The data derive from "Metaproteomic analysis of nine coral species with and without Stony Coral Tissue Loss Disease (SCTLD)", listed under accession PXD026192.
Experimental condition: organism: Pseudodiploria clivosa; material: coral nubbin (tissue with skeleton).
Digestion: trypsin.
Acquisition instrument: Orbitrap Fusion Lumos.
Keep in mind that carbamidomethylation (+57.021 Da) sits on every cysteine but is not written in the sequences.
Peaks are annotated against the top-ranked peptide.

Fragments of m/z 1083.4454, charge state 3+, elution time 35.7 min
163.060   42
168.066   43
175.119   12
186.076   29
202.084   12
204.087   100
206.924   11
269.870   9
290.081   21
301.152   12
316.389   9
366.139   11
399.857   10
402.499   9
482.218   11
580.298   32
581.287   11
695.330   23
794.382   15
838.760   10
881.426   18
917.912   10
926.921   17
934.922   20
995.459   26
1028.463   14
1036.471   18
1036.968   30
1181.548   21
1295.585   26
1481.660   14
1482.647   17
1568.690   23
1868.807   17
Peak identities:
175.119	y1
580.298	y5
695.330	y6
794.382	y7
881.426	y8
995.459	y9
1181.548	y10
1295.585	y11
1481.660	y12
1568.690	y13
202.084	b2
301.152	b3
168.066	oxonium HexNAc-2H2O
186.076	oxonium HexNAc-H2O
204.087	oxonium HexNAc
366.139	oxonium HexHexNAc
934.922	Y0^2+
1036.471	Y1^2+
1868.807	Y0
1036.968	Y1^2+ iso1
Call: SN[+1378.4757]VSWNWNSVDNGPHR isolated at M+1
Estimated probability: 90%
Modifications: an N-glycan of composition HexNAc2Hex6 on N2 | Monoisotopic mass: 3246.3107 Da | Share of listed intensity explained: 71% | Cleavages seen: 11 of 15 | Measured neutral mass: 3247.314 Da (M+1 peak)